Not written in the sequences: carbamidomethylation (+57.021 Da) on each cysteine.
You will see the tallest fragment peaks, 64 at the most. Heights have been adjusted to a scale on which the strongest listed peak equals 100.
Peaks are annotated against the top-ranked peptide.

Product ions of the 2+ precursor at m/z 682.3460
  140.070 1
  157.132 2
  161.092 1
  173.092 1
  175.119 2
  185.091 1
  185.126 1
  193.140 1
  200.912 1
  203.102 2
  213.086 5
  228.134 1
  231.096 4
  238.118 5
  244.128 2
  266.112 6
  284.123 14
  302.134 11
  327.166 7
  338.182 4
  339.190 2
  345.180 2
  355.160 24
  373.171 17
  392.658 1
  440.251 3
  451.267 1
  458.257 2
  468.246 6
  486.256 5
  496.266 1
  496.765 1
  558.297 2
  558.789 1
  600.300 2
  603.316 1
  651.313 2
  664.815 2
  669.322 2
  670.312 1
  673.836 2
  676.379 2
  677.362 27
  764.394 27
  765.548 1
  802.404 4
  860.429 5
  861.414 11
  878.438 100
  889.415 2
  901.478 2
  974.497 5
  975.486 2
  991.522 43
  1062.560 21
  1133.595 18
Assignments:
878.44 y7
991.52 y8
677.36 y5
764.39 y6
355.16 b4-H2O
1062.56 y9
1133.60 y10
373.17 b4
284.12 b3-H2O
302.13 b3
861.41 y7-NH3
468.25 b5-H2O
213.09 b2-H2O
974.50 y8-NH3
486.26 b5
860.43 y7-H2O
231.10 b2
338.18 y2
558.30 y10-H2O^2+
203.10 a2
669.32 b7-H2O
345.18 a4
600.30 b6
673.84 parent-NH3^2+
175.12 y1
244.13 int. TAA
185.09 int. SP
451.27 y3
496.77 y8^2+ M+1
496.27 y8^2+
558.79 y10-NH3^2+
228.13 int. IN
173.09 int. TA
Putative IDs:
#1 ETAAINSPQ[Deamidated]IYR (confidence 95%)
PTMs: deamidation on Q9
Precursor mass error: -0.4 ppm
Share of listed intensity explained: 87%
Bond coverage: 9 of 11
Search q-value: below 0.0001
Protein match: Acetate--CoA ligase (acsA2, A0A0D8FRT3)

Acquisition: Sample organism: Ferrimicrobium acidiphilum DSM 19497. Conditions of this sample: strain: DSM 19497; material: cells. Digestion: trypsin. Acquisition: HCD on Orbitrap Fusion.